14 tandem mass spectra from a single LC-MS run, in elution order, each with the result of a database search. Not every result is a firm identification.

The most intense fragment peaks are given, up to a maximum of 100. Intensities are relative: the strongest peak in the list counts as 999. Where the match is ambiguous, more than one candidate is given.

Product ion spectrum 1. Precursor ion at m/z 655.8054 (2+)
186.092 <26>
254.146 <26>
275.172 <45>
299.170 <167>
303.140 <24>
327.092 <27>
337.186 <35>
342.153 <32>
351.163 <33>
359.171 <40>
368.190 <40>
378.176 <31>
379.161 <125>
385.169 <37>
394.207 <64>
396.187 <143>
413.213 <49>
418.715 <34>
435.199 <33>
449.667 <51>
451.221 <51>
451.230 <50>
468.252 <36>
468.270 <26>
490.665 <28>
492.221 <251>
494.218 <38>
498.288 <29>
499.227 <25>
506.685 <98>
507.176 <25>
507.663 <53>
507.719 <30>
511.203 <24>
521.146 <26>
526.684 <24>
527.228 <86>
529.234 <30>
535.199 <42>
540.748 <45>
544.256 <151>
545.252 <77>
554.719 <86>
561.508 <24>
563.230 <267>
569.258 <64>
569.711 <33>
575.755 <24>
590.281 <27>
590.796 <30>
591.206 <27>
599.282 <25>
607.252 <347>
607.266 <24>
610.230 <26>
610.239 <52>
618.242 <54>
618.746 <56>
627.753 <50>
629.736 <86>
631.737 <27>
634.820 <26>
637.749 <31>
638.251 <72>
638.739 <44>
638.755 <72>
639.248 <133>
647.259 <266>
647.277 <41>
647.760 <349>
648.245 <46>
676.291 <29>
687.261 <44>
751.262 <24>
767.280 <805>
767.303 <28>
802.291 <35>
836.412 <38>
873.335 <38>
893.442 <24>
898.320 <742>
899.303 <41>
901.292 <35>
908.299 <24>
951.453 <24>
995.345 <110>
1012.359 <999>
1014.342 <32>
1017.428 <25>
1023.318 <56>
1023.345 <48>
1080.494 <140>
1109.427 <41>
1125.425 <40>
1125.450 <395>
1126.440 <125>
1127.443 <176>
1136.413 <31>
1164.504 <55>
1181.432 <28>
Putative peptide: MVEDEREGAFK (confidence 90%)
Error: -0.8 ppm | Protein's organism: Candidatus Lokiarchaeum | Precursor neutral mass: 1309.596 Da
Labelled peaks:
- 1080.494: y9
- 1164.504: b10
- 540.748: y9++
- 836.412: y7
- 418.715: y7++
- 342.153: b3-H2O
- 590.281: y10++
- 1017.428: b9
- 951.453: y8
Likely co-fragmented peptide: GQLNMC[Carbamidomethyl]DGC[Carbamidomethyl]GAK, 2+, precursor 655.77. Ions: y3 275.172, b3 299.170, b4 413.213, y4 435.199, y5 492.221, b5 544.256, y6 607.252, y7 767.280, y8 898.320, y9 1012.359, y10 1125.450

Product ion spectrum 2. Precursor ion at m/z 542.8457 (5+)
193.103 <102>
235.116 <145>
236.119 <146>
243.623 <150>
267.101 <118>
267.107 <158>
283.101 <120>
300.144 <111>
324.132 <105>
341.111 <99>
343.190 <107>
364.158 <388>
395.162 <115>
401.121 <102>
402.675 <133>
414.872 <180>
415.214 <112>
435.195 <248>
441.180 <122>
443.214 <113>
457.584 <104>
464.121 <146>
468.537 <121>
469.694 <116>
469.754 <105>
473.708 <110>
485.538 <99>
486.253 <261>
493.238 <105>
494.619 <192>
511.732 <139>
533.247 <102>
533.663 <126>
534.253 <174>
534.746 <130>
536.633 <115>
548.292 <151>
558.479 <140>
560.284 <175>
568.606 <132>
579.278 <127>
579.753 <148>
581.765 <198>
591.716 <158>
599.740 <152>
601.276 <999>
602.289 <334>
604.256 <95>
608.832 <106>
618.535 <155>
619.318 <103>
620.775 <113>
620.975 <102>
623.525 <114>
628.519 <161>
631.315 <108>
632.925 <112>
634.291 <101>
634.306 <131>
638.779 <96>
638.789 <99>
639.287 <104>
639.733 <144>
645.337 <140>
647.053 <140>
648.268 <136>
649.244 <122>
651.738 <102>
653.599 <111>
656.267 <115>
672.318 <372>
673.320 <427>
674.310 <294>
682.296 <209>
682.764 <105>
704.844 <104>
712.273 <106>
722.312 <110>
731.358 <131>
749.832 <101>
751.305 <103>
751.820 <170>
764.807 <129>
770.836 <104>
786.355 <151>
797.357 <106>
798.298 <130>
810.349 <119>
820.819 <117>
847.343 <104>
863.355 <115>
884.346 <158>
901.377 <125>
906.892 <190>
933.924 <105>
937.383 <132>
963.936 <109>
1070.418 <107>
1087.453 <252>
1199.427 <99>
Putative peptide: LAPHEPVSSYQHNYGEDNADAHMK (confidence 99%)
Error: +1.6 ppm | Protein's organism: Candidatus Lokiarchaeum | Precursor neutral mass: 2709.192 Da
Labelled peaks:
- 601.276: y5
- 672.318: y6
- 486.253: y4
- 1087.453: y10
- 560.284: int PHEPV
- 534.253: int PVSSY
- 884.346: y8-NH3
- 548.292: b5
- 786.355: y7
- 235.116: y4-NH3++
- 645.337: b6
- 901.377: y8
- 810.349: y21+++
- 656.267: y17+++
- 415.214: y3
- 1070.418: y10-NH3
- 324.132: int DAH
- 751.305: y13++

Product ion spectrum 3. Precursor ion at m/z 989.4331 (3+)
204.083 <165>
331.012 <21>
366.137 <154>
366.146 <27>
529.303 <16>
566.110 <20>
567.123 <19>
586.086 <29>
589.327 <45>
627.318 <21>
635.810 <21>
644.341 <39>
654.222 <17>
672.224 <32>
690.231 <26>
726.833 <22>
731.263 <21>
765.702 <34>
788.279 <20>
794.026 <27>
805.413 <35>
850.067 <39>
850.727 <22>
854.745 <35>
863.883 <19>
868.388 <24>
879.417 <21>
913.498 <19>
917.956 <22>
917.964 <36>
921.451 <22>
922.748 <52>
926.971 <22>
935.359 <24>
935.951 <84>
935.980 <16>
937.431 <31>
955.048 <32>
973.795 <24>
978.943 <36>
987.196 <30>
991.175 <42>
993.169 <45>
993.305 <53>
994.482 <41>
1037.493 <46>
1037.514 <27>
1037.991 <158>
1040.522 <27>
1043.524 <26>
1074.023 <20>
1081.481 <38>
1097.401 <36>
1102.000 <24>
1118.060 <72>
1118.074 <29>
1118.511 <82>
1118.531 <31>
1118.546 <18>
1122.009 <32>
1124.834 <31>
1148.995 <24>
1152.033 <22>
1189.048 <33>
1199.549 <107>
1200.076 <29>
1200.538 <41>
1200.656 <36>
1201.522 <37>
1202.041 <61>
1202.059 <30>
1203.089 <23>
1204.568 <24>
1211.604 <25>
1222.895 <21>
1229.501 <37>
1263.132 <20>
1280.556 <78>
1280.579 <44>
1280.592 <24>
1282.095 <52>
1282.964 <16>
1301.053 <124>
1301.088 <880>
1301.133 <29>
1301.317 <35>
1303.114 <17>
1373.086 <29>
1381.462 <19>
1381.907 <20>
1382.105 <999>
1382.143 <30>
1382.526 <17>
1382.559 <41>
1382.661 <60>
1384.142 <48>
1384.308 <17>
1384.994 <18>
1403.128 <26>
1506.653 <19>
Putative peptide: unknown
Precursor neutral mass: 2965.277 Da

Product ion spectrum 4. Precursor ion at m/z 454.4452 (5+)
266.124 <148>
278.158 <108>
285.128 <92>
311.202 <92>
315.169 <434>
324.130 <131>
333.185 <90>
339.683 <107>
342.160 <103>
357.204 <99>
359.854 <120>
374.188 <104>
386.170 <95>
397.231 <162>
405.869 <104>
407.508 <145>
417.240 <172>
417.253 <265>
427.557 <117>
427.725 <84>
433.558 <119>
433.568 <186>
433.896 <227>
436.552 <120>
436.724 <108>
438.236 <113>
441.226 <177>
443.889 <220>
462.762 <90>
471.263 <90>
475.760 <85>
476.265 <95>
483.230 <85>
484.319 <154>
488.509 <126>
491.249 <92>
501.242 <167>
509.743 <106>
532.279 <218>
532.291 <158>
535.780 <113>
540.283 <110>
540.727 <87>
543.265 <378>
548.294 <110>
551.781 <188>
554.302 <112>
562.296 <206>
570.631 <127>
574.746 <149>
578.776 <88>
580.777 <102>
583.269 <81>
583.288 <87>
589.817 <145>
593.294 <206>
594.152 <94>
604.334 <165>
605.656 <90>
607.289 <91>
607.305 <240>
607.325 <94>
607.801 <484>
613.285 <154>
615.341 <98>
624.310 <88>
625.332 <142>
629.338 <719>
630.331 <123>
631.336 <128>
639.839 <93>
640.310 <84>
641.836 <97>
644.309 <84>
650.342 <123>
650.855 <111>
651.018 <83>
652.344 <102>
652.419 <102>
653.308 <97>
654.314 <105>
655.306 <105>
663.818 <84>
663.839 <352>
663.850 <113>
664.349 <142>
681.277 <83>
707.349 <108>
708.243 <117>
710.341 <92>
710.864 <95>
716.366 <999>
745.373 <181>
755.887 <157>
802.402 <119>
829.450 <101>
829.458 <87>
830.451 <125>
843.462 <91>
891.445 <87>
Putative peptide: LGFHAGLEVHHQIISPDNRK (confidence 90%)
Error: -1.2 ppm | Protein's organism: Candidatus Lokiarchaeum | Precursor neutral mass: 2267.190 Da
Labelled peaks:
- 716.366: y6
- 629.338: y5
- 315.169: y5++
- 663.839: b12++
- 417.253: y3
- 532.279: y4
- 604.334: y10++
- 266.124: int HAG
- 664.349: y11-NH3++
- 663.850: y11-H2O++
- 829.450: y7
- 843.462: y14++
- 462.762: y8-H2O++
- 583.288: b6
- 483.230: int PDNR
- 651.018: y17+++

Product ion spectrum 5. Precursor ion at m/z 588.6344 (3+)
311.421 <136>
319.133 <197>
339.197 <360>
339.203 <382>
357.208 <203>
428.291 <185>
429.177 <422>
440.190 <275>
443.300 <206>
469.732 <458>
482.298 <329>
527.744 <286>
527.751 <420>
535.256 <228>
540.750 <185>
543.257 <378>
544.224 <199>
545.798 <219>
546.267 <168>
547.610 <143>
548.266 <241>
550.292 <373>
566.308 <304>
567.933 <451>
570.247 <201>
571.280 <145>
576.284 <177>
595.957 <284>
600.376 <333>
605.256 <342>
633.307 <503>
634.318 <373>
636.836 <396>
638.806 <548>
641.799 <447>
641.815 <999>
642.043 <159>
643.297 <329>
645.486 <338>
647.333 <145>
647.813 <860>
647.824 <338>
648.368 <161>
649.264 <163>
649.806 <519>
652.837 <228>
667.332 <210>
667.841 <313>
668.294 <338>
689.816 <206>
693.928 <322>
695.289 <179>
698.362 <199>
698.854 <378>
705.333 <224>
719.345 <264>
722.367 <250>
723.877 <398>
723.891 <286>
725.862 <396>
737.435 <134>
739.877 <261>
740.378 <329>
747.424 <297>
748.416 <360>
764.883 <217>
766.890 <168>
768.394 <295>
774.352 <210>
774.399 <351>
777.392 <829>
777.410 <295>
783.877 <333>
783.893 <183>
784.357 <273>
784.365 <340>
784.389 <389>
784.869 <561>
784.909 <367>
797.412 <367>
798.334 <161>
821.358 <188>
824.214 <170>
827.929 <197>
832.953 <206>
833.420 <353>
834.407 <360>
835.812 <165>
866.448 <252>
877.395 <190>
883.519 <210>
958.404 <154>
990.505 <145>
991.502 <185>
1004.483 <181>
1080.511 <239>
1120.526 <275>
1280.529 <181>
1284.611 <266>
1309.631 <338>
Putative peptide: none found
Precursor neutral mass: 1762.881 Da

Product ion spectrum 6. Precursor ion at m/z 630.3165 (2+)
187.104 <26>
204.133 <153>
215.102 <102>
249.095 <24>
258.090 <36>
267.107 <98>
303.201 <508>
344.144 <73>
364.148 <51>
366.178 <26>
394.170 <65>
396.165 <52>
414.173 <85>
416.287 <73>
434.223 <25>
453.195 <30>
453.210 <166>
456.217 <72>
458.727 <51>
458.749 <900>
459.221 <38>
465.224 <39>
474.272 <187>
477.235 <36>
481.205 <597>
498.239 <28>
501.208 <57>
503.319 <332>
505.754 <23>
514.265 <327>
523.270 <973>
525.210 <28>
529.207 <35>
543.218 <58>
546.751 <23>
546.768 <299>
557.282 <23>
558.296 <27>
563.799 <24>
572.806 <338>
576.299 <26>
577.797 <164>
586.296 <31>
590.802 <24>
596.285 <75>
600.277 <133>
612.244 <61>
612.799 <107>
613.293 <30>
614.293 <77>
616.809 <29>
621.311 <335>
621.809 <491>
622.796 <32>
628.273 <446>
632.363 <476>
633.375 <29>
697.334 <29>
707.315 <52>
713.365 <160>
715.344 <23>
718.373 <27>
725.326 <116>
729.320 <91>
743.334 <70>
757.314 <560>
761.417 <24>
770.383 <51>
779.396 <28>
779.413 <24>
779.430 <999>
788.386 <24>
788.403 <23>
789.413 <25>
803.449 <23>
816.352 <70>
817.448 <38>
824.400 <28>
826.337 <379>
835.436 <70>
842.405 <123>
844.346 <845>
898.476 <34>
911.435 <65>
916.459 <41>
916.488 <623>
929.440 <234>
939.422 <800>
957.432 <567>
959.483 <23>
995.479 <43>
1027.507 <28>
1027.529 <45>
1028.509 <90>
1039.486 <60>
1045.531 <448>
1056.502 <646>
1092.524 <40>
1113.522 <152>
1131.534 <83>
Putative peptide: DVEHFESIVGK (confidence 99%)
Error: -0.7 ppm | Protein's organism: Candidatus Lokiarchaeum | Precursor neutral mass: 1258.618 Da
Labelled peaks:
- 779.430: y7
- 523.270: y9++
- 458.749: y8++
- 844.346: b7
- 939.422: b8-H2O
- 1056.502: b9
- 916.488: y8
- 481.205: b4
- 957.432: b8
- 757.314: b6
- 303.201: y3
- 621.809: precursor-NH3++
- 632.363: y6
- 1045.531: y9
- 628.273: b5
- 826.337: b7-H2O
- 572.806: y10++
- 621.311: precursor-H2O++
- 503.319: y5
- 514.265: y9-H2O++
- 929.440: a8
- 453.210: a4
- 204.133: y2
- 1113.522: b10
- 600.277: a5
- 215.102: b2
- 267.107: int EH
- 729.320: a6
- 1028.509: y9-NH3
- 344.144: b3
- 416.287: y4
- 816.352: a7
- 543.218: int EHFE
- 501.208: int HFES
- 364.148: int FES
- 1027.529: y9-H2O
- 477.235: int FESI
- 898.476: y8-H2O
- 366.178: int VEH
- 761.417: y7-H2O
- 563.799: y10-H2O++

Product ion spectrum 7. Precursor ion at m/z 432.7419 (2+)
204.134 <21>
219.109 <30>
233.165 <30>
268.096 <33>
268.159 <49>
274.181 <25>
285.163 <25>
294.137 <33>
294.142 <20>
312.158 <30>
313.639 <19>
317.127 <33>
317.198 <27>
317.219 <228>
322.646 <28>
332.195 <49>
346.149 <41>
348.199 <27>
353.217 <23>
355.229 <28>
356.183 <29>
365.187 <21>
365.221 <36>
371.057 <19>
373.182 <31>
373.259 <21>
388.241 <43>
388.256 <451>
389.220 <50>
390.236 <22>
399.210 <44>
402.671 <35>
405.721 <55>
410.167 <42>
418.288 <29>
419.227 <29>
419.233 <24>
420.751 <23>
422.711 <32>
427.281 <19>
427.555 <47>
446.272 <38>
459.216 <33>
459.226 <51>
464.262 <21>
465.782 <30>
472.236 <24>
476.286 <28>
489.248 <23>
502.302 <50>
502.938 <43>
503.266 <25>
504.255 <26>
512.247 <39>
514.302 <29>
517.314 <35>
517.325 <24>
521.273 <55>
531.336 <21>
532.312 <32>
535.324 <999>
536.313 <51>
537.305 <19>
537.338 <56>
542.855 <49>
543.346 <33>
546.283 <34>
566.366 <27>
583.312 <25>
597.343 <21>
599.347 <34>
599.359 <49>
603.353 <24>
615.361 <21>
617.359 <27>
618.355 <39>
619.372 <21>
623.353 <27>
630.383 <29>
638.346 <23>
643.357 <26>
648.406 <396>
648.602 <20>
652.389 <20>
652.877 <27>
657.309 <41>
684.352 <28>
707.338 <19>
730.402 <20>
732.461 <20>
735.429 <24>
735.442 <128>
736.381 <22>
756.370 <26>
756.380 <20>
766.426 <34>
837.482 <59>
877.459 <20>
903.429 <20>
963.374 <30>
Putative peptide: ESIFALGK (confidence 95%)
Error: -7.0 ppm | Protein's organism: Candidatus Lokiarchaeum | Precursor neutral mass: 863.469 Da
Labelled peaks:
- 535.324: y5
- 388.256: y4
- 648.406: y6
- 317.219: y3
- 735.442: y7
- 459.226: b4-H2O
- 389.220: int FALG
- 332.195: int IFA
- 312.158: b3-H2O
- 419.227: int SIFA
- 204.134: y2

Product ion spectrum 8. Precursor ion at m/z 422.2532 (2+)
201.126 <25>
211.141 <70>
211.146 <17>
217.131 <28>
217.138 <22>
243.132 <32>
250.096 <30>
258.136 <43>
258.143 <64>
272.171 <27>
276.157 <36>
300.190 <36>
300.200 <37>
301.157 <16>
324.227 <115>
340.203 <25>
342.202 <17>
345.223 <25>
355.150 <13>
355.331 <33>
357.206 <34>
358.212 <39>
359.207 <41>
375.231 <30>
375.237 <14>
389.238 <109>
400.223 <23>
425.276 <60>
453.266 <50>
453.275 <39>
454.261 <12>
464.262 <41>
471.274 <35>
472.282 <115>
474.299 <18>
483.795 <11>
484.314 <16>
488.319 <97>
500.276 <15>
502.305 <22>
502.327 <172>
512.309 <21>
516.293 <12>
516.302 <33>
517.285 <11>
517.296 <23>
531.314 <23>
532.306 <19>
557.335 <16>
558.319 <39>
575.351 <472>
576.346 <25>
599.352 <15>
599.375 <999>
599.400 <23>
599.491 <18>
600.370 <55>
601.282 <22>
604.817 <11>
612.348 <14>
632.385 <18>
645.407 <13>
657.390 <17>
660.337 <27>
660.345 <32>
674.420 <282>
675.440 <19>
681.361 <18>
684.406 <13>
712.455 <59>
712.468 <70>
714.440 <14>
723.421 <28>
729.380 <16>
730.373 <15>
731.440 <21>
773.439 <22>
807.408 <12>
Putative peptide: MLPLLEK (confidence 80%); another sequence or form (confidence 20%)
Precursor neutral mass: 842.492 Da
Labelled peaks:
- 599.375: y5
- 502.327: y4
- 324.227: int LPL
- 389.238: y3
- 258.143: y2-H2O
- 712.455: y6
- 453.266: int PLLE
- 276.157: y2
- 300.190: y5++
- 217.138: a2
- 484.314: y4-H2O

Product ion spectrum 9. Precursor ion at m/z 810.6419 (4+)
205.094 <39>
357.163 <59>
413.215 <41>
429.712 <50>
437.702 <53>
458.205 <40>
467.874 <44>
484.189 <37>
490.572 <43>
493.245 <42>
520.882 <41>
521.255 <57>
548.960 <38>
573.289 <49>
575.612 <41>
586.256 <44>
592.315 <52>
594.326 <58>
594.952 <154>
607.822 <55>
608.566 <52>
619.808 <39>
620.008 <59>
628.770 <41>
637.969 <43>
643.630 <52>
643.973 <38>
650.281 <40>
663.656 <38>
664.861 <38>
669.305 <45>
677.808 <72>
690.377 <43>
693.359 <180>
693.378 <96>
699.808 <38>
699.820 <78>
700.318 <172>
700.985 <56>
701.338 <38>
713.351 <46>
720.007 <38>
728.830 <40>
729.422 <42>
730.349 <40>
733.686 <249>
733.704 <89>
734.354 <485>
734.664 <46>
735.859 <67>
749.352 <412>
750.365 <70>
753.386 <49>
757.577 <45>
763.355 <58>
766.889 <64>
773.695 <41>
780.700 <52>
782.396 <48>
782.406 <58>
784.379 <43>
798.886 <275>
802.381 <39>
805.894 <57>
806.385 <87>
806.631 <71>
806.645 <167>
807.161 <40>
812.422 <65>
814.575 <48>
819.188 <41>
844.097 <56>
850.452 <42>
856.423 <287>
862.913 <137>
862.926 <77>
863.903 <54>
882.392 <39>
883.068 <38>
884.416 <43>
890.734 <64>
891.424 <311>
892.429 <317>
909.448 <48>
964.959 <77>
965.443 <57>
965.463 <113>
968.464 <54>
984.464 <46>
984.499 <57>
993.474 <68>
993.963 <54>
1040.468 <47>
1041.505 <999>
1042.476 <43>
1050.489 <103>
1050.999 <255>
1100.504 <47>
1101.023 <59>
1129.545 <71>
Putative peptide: RHNM[Oxidation]KPEEC[Carbamidomethyl]TVVVQGFGNVGQYTC[Carbamidomethyl]LTAK (confidence 98%)
Error: +1.9 ppm | Protein's organism: Candidatus Lokiarchaeum | Precursor neutral mass: 3238.538 Da
Labelled peaks:
- 1041.505: y9
- 749.352: b12++
- 891.424: b15++
- 856.423: y7
- 798.886: b13++
- 1050.999: b18++ 13C
- 733.686: b19+++
- 693.359: y6
- 862.913: b14++
- 965.463: b16++ 13C
- 1050.489: b18++
- 806.385: precursor-NH3++++
- 699.820: b11++
- 964.959: b16++
- 862.926: y16-H2O++
- 806.631: precursor-NH3++++ 13C
- 993.474: b17++
- 521.255: y9++
- 592.315: y5
- 909.448: b7
- 984.464: b17-H2O++
- 575.612: b14+++
- 650.281: b10++

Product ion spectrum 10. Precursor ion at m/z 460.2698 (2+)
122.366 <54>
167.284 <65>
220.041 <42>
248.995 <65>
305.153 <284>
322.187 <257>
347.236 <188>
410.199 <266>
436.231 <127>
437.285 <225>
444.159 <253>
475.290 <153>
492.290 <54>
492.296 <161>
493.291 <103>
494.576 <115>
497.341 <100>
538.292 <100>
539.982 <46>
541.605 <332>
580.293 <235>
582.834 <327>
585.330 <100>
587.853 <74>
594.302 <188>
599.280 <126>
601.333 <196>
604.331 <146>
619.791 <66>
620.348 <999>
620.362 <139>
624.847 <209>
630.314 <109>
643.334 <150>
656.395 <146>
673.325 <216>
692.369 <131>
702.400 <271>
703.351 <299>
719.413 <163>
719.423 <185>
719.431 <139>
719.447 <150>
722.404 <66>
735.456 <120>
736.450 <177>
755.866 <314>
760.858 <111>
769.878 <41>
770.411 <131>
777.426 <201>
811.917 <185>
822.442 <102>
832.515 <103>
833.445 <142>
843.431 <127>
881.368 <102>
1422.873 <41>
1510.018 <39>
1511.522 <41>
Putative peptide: SIVQGIFR (confidence 85%); another sequence or form (confidence 15%)
Error: -4.0 ppm | Protein's organism: Candidatus Lokiarchaeum | Precursor neutral mass: 918.525 Da
Labelled peaks:
- 620.348: y5
- 702.400: y6-NH3
- 322.187: y2
- 719.423: y6
- 832.515: y7
- 492.290: y4

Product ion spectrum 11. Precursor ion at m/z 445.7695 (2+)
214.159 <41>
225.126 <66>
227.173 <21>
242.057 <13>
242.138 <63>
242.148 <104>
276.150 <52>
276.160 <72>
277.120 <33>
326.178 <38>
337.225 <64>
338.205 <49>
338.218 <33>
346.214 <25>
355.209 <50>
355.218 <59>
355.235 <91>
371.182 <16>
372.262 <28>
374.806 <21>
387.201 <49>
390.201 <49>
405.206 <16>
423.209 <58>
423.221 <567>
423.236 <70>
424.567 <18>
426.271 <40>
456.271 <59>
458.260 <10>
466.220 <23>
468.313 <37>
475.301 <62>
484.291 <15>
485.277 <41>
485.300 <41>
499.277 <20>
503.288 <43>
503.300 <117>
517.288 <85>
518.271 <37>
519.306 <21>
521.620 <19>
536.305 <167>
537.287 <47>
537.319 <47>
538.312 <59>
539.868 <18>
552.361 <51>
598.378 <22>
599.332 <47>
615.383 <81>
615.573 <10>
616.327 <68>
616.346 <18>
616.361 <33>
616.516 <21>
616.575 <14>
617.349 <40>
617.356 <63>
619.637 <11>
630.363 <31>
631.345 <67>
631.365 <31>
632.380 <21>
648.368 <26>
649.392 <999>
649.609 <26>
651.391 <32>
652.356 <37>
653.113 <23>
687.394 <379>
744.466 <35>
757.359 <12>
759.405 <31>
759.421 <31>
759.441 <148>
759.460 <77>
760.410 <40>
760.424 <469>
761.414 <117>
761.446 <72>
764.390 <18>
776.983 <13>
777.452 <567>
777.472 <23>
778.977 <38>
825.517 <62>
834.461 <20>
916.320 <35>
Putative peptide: IQLIFEK (confidence 70%); another sequence or form (confidence 30%)
Precursor neutral mass: 889.524 Da
Labelled peaks:
- 649.392: y5
- 423.221: y3
- 777.452: y6
- 760.424: y6-NH3
- 536.305: y4
- 759.441: y6-H2O
- 242.148: b2
- 355.235: b3
- 615.383: b5
- 276.160: y2
- 225.126: b2-NH3
- 337.225: b3-H2O
- 338.205: b3-NH3
- 390.201: int IFE
- 503.288: int LIFE
- 214.159: a2
- 468.313: b4
- 277.120: int FE
- 227.173: int LI
- 405.206: y3-H2O

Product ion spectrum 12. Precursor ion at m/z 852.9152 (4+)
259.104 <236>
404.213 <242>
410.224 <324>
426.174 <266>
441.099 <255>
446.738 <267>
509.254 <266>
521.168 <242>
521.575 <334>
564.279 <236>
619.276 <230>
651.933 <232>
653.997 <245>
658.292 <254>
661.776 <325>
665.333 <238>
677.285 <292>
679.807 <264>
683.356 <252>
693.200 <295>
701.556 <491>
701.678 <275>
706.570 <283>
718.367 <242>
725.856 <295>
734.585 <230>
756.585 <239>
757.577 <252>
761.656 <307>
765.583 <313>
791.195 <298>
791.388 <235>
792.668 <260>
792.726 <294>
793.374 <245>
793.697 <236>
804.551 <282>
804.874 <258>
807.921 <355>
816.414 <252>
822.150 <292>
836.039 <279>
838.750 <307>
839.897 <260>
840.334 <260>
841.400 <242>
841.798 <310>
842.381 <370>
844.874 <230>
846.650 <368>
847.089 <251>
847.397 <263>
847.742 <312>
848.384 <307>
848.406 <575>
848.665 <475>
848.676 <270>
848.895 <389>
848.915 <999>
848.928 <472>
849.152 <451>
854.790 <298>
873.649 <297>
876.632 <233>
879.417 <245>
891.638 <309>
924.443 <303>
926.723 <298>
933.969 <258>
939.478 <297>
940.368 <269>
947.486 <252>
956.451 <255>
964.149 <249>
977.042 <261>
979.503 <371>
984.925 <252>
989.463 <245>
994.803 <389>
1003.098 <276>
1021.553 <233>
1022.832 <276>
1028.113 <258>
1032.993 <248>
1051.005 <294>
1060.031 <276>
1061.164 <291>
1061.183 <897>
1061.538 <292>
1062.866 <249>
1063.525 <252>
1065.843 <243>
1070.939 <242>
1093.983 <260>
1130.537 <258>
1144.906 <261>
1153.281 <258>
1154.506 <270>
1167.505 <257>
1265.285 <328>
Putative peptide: no confident match
Precursor neutral mass: 3407.632 Da

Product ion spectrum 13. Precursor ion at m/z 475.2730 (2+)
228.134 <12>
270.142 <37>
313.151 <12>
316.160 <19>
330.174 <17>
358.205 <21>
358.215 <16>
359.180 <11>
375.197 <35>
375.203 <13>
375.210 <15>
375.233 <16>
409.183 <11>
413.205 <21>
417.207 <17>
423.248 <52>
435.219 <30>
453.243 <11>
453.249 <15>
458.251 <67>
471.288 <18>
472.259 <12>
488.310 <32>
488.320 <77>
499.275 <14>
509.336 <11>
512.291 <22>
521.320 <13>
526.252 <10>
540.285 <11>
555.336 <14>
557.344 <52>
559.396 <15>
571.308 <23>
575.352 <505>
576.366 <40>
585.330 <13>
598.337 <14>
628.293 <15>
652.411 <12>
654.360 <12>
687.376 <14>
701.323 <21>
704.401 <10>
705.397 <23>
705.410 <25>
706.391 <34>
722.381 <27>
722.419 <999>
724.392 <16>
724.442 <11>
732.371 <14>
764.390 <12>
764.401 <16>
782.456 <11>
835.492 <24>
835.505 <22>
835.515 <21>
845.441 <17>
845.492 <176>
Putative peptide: NLFLSISR (confidence 45%); another sequence or form (confidence 55%)
Precursor neutral mass: 948.531 Da
Labelled peaks:
- 722.419: y6
- 575.352: y5
- 557.344: y5-H2O
- 705.397: y6-NH3
- 835.505: y7
- 358.205: y3-NH3
- 375.233: y3
- 375.203: b3
- 228.134: b2

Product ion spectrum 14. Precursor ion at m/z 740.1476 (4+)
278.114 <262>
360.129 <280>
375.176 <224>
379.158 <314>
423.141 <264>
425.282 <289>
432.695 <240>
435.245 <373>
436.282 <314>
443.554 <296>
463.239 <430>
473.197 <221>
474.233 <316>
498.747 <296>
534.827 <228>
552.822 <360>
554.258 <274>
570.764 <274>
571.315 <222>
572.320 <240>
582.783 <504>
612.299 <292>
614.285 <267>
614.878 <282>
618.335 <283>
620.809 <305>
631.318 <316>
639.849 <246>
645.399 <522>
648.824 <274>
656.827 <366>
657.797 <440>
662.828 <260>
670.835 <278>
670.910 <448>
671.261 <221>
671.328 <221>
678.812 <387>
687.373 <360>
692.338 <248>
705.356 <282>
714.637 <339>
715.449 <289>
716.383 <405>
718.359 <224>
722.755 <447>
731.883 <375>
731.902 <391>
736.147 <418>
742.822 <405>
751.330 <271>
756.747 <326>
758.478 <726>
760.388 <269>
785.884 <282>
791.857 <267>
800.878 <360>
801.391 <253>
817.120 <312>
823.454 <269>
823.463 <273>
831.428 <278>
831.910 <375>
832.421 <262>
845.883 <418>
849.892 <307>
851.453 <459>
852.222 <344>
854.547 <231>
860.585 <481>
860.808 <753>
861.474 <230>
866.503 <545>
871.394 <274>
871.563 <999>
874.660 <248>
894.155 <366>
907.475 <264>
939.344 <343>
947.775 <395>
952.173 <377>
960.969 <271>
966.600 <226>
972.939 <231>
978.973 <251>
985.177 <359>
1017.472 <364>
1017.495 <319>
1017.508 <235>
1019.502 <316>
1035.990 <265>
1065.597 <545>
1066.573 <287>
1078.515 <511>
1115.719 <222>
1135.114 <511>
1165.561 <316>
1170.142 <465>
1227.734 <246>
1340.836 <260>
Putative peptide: NYTIQAHPAETEYVIDQIILEQIKK (confidence 90%)
Error: +2.3 ppm | Protein's organism: Candidatus Lokiarchaeum | Precursor neutral mass: 2956.561 Da
Labelled peaks:
- 871.563: y7
- 758.478: y6
- 866.503: y14++
- 1065.597: y18++
- 645.399: y5
- 670.910: y11++
- 463.239: b8++
- 894.155: y23+++
- 800.878: b14-NH3++
- 474.233: b4-H2O
- 379.158: b3
- 436.282: y7++
- 498.747: b9++
- 554.258: b10-H2O++
- 751.330: b13-NH3++
- 278.114: b2
- 1340.836: y11
- 1227.734: y10
- 854.547: y7-NH3

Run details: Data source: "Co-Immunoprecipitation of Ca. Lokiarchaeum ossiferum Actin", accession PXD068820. Species sampled: Candidatus Lokiarchaeum ossiferum. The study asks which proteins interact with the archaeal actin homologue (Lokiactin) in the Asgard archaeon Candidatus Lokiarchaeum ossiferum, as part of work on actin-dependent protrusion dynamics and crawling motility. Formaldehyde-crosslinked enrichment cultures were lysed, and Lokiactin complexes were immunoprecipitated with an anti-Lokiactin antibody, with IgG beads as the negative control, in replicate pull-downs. Recorded for this sample: material: formaldehyde-crosslinked cell lysate; treatment: IgG beads (control); extract: immunoprecipitation, on-bead digest. The enzyme used for digestion was trypsin. Data acquired on timsTOF HT.